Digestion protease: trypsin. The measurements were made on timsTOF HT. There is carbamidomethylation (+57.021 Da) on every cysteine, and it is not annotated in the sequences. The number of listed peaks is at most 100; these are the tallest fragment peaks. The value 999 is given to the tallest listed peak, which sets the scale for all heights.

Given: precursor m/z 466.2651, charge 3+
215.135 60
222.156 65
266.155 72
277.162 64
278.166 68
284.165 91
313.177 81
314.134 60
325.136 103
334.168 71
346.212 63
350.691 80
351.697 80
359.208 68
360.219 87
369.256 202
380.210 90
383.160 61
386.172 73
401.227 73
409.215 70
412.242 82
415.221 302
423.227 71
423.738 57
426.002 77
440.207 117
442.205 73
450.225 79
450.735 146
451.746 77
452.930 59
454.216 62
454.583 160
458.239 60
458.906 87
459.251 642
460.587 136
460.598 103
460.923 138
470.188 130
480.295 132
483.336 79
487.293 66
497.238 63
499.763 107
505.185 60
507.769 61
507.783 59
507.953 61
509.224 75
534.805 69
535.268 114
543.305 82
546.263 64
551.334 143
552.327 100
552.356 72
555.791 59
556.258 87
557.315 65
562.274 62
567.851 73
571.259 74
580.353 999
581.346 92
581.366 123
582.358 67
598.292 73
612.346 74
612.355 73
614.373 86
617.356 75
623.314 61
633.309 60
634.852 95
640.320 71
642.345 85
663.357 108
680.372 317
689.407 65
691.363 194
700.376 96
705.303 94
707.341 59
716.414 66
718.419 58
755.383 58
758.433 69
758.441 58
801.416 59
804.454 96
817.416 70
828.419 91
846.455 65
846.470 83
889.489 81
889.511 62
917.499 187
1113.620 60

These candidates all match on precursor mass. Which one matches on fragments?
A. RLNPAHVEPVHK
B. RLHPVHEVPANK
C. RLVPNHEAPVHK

Answer: C

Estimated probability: 0.99
Identified fragments: 480.30 -> y4; 551.33 -> y5; 680.37 -> y6; 817.42 -> y7; 409.22 -> y7^2; 369.26 -> b3; 580.35 -> b5; 359.21 -> b6^2; 846.46 -> b7; 423.74 -> b7^2; 917.50 -> b8; 459.25 -> b8^2; 507.78 -> b9^2; 1113.62 -> b10; 557.32 -> b10^2; 663.36 -> y6-NH3; 555.79 -> y10-NH3^2; 700.38 -> b6-NH3; 415.22 -> b7-NH3^2; 450.74 -> b8-NH3^2; 460.59 -> precursor-NH3^3; 460.92 -> precursor-NH3^3 13C